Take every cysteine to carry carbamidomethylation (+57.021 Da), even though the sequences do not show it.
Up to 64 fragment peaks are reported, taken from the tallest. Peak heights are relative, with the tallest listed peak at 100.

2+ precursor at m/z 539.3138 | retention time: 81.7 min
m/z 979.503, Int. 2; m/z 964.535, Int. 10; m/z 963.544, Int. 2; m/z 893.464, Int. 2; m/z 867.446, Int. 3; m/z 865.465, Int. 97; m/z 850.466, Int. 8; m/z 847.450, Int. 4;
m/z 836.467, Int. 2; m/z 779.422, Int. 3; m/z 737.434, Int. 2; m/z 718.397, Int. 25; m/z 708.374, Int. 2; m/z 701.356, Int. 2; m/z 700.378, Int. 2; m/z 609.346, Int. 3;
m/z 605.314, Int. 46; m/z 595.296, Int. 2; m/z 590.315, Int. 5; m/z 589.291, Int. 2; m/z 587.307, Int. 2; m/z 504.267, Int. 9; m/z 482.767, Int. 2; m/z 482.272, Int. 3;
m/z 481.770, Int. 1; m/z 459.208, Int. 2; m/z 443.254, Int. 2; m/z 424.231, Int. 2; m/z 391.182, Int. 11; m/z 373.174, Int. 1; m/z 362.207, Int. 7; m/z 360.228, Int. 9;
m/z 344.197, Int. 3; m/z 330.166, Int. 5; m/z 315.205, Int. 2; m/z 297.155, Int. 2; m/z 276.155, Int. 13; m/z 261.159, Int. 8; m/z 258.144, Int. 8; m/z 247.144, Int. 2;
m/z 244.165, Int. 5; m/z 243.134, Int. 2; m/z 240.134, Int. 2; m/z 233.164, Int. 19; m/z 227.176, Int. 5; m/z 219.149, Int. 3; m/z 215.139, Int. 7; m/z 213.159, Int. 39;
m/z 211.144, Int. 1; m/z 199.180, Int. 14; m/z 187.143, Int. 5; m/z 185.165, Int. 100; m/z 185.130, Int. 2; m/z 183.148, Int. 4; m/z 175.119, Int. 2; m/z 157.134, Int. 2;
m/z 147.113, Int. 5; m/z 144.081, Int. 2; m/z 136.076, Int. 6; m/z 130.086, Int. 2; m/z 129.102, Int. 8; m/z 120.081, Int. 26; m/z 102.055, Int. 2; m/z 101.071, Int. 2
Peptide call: LVFITLDEK
Match probability: 0.99
Alternatives: none
PTMs: none
Calculated mass: 1076.6118 Da
Mass error: +1.2 ppm
Explained intensity: 83%
Cleavages seen: 8 of 8
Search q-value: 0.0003
Observed mass: 1076.613 Da
Residues whose order the peaks leave open: none
Identified fragments:
m/z 979.503, Int. 2 = ?; m/z 964.535, Int. 10 = y8; m/z 963.544, Int. 2 = ?; m/z 893.464, Int. 2 = ?; m/z 867.446, Int. 3 = ?; m/z 865.465, Int. 97 = y7; m/z 850.466, Int. 8 = ?; m/z 847.450, Int. 4 = y7-H2O;
m/z 836.467, Int. 2 = ?; m/z 779.422, Int. 3 = ?; m/z 737.434, Int. 2 = ?; m/z 718.397, Int. 25 = y6; m/z 708.374, Int. 2 = ?; m/z 701.356, Int. 2 = ?; m/z 700.378, Int. 2 = ?; m/z 609.346, Int. 3 = ?;
m/z 605.314, Int. 46 = y5; m/z 595.296, Int. 2 = ?; m/z 590.315, Int. 5 = ?; m/z 589.291, Int. 2 = ?; m/z 587.307, Int. 2 = y5-H2O; m/z 504.267, Int. 9 = y4; m/z 482.767, Int. 2 = y8²⁺; m/z 482.272, Int. 3 = ?;
m/z 481.770, Int. 1 = ?; m/z 459.208, Int. 2 = int TLDE; m/z 443.254, Int. 2 = ?; m/z 424.231, Int. 2 = y7-H2O²⁺; m/z 391.182, Int. 11 = y3; m/z 373.174, Int. 1 = y3-H2O; m/z 362.207, Int. 7 = int FIT; m/z 360.228, Int. 9 = b3;
m/z 344.197, Int. 3 = int FIT-H2O; m/z 330.166, Int. 5 = int TLD; m/z 315.205, Int. 2 = ?; m/z 297.155, Int. 2 = ?; m/z 276.155, Int. 13 = y2; m/z 261.159, Int. 8 = int FI; m/z 258.144, Int. 8 = y2-H2O; m/z 247.144, Int. 2 = int VF;
m/z 244.165, Int. 5 = ?; m/z 243.134, Int. 2 = ?; m/z 240.134, Int. 2 = ?; m/z 233.164, Int. 19 = int FI-CO; m/z 227.176, Int. 5 = ?; m/z 219.149, Int. 3 = int VF-CO; m/z 215.139, Int. 7 = int IT; m/z 213.159, Int. 39 = b2;
m/z 211.144, Int. 1 = ?; m/z 199.180, Int. 14 = ?; m/z 187.143, Int. 5 = int IT-CO; m/z 185.165, Int. 100 = a2; m/z 185.130, Int. 2 = ?; m/z 183.148, Int. 4 = ?; m/z 175.119, Int. 2 = ?; m/z 157.134, Int. 2 = ?;
m/z 147.113, Int. 5 = y1; m/z 144.081, Int. 2 = ?; m/z 136.076, Int. 6 = ?; m/z 130.086, Int. 2 = y1-NH3; m/z 129.102, Int. 8 = y1-H2O; m/z 120.081, Int. 26 = imm. F; m/z 102.055, Int. 2 = imm. E; m/z 101.071, Int. 2 = ?

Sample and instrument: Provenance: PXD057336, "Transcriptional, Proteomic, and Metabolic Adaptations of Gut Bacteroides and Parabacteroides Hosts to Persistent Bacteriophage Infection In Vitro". Cleavage enzyme: trypsin. Instrument used: Orbitrap Exploris 480. Fragmentation used: HCD.